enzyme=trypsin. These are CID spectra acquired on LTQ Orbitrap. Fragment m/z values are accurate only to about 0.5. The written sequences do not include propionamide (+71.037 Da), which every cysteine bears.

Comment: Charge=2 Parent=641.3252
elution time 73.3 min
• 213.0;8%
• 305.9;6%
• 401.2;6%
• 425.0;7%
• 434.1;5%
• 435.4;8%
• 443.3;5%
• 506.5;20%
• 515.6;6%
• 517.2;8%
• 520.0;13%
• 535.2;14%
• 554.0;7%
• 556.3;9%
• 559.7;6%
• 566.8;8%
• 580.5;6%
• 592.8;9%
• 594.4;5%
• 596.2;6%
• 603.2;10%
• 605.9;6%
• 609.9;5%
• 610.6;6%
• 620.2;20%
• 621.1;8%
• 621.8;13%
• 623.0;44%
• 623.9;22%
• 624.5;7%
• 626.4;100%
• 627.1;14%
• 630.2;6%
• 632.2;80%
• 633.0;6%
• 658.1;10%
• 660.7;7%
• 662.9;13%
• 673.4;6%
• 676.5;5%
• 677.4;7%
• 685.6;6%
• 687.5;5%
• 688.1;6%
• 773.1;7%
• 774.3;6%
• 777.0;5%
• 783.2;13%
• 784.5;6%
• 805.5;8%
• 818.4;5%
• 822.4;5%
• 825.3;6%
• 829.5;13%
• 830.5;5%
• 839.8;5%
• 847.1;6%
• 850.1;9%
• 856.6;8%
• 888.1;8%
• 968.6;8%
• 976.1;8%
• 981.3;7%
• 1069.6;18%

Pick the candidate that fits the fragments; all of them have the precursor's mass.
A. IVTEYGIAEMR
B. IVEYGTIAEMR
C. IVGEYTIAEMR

Choose A, IVTEYGIAEMR.

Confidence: secure
Fragment ions: 213.0 = b2; 435.4 = y3; 443.3 = b4; 506.5 = y4; 632.2 = parent-H2O++; 676.5 = y6; 822.4 = y7-NH3; 829.5 = b8-H2O; 830.5 = b8-H2O isotope; 968.6 = y8; 1069.6 = y9